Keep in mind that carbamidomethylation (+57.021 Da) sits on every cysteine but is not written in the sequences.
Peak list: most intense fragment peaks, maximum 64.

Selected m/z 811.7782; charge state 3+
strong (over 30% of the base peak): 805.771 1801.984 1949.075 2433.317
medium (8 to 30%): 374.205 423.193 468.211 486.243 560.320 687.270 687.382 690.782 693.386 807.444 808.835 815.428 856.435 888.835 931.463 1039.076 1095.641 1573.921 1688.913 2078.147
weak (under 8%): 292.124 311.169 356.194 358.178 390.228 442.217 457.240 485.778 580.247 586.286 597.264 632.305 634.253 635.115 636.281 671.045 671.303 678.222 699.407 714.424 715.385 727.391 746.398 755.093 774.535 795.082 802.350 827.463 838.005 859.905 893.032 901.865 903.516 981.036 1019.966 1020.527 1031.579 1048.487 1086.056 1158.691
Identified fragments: 815.428: y7; 1573.921: y14; 1688.913: y15 +D; 1801.984: y16 +I; 1949.075: y17 +F; 1039.076: y18 2+ +Q; 632.305: b5; 468.211: b4-NH3; 727.391: b6-H2O; 805.771: prec-H2O 3+; 2433.317: prec; 356.194: int NLQ
Suggested sequence: ENLQFIDPLLHGIKPIENNTK [high]
Modifications: none; Formula: C110H177N29O33; Monoisotopic mass: 2432.3064 Da; Matched intensity: 49%; Cleavages seen: 6 of 20; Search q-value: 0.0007; From protein: PrgI family protein (SAMN05444388_11241, A0A1M5TU18); Residues: 2-22; Protein's organism: Flavobacterium johnsoniae

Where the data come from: The biological source of the sample is Flavobacterium johnsoniae. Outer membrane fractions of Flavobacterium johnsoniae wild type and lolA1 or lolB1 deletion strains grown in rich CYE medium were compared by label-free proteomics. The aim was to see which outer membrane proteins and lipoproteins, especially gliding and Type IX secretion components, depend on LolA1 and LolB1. Digestion protease: trypsin. Acquisition instrument: timsTOF Pro.